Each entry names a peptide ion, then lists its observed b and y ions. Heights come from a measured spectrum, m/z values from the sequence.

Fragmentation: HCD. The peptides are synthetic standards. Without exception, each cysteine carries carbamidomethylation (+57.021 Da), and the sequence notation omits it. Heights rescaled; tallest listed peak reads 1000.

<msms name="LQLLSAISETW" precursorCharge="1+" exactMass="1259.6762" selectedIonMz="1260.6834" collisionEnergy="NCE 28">
<mzs>205.097 242.150 306.145 355.234 435.187 468.318 522.219 555.350 626.387 635.304 706.341 739.471 793.373 826.503 906.457 955.546 1019.541 1056.594</mzs>
<intensities>86 523 213 746 38 228 111 197 1000 131 106 473 110 137 176 108 145 144</intensities>
<ann>"y1" "b2" "y2" "b3" "y3" "b4" "y4" "b5" "b6" "y5" "y6" "b7" "y7" "b8" "y8" "b9" "y9" "b10"</ann>
</msms>

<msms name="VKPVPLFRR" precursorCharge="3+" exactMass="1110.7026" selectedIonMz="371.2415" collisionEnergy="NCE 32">
<mzs>175.119 228.171 239.648 296.190 325.223 331.220 344.716 394.250 442.777 478.288 506.824 591.373 688.425 787.494 884.547</mzs>
<intensities>178 22 4 10 7 9 1000 101 454 32 22 28 295 13 2</intensities>
<ann>"y1" "b2" "y3^2" "y4^2" "b3" "y2" "y5^2" "y6^2" "y7^2" "y3" "y8^2" "y4" "y5" "y6" "y7"</ann>
</msms>

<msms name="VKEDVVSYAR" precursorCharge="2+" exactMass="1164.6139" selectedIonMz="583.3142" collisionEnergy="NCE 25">
<mzs>175.119 228.171 246.156 347.698 357.213 409.219 469.733 472.240 496.251 496.258 533.780 571.309 595.320 670.377 694.388 757.409 809.415 920.472 938.458 991.509 1066.553</mzs>
<intensities>54 698 39 1 227 54 3 166 268 268 1000 161 374 79 151 15 257 30 938 11 16</intensities>
<ann>"y1" "b2" "y2" "y6^2" "b3" "y3" "y8^2" "b4" "y4" "b9^2" "y9^2" "b5" "y5" "b6" "y6" "b7" "y7" "b8" "y8" "b9" "y9"</ann>
</msms>

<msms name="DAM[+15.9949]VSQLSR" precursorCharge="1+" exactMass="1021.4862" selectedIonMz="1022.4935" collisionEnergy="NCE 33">
<mzs>175.119 262.151 334.107 375.235 433.175 503.294 590.326 689.394 907.467</mzs>
<intensities>1000 231 507 170 224 315 393 512 761</intensities>
<ann>"y1" "y2" "b3" "y3" "b4" "y4" "y5" "y6" "y8"</ann>
</msms>

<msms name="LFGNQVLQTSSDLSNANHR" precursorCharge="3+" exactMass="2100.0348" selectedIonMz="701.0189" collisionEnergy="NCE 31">
<mzs>175.119 261.160 426.221 497.258 550.758 560.283 601.281 611.301 659.351 665.311 698.333 721.853 771.387 811.417 920.948 926.444 1100.508 1201.556 1329.614</mzs>
<intensities>679 663 225 236 203 212 326 422 280 539 784 1000 444 438 816 342 623 661 242</intensities>
<ann>"y1" "b2" "y3" "y4" "y10^2" "b5" "y11^2" "y5" "b6" "y12^2" "y6" "y13^2" "y14^2" "y7" "y17^2" "y8" "y10" "y11" "y12"</ann>
</msms>

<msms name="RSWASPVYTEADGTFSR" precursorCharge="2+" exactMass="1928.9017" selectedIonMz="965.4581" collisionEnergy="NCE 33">
<mzs>175.119 244.140 262.151 409.219 501.257 567.289 588.289 589.285 753.353 784.410 882.395 947.473 983.443 1048.521 1146.506 1177.564 1248.601 1342.627 1363.628 1500.697</mzs>
<intensities>153 44 19 21 43 1000 80 39 124 81 17 96 47 15 41 90 19 89 300 17</intensities>
<ann>"y1" "b2" "y2" "y3" "b4" "y5" "b5" "b10^2" "y7" "b7" "y8" "b8" "y9" "b9" "y10" "b10" "b11" "y12" "b12" "y14"</ann>
</msms>

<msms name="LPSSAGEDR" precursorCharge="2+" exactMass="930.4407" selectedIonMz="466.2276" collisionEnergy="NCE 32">
<mzs>175.119 211.144 274.127 290.146 298.176 317.643 361.159 385.208 409.686 419.188 456.245 476.210 547.247 634.279 642.309 721.311 757.336 818.364</mzs>
<intensities>111 102 4 97 22 4 4 7 754 14 4 190 168 454 3 1000 4 289</intensities>
<ann>"y1" "b2" "y5^2" "y2" "b3" "y6^2" "y7^2" "b4" "y8^2" "y3" "b5" "y4" "y5" "y6" "b7" "y7" "b8" "y8"</ann>
</msms>

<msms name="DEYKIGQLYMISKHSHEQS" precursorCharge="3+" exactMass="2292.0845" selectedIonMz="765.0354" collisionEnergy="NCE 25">
<mzs>106.050 234.108 245.077 362.654 363.151 408.140 470.218 500.210 526.760 536.235 555.777 587.242 649.319 706.341 721.355 730.354 822.894 834.399 852.396 879.436 897.448 939.428 943.483 947.483 965.978 1025.015 1030.499 1052.512</mzs>
<intensities>50 108 278 79 65 161 68 75 109 76 66 92 251 123 135 1000 527 134 118 540 69 255 276 146 93 145 196 127</intensities>
<ann>"y1" "y2" "b2" "y6^2" "y3" "b3" "y8^2" "y4" "y9^2" "b4" "b9^2" "y5" "b5" "b6" "b12^2" "y12^2" "y14^2" "b7" "y7" "y15^2" "b15^2" "y8" "y16^2" "b8" "b16^2" "y17^2" "b17^2" "y9"</ann>
</msms>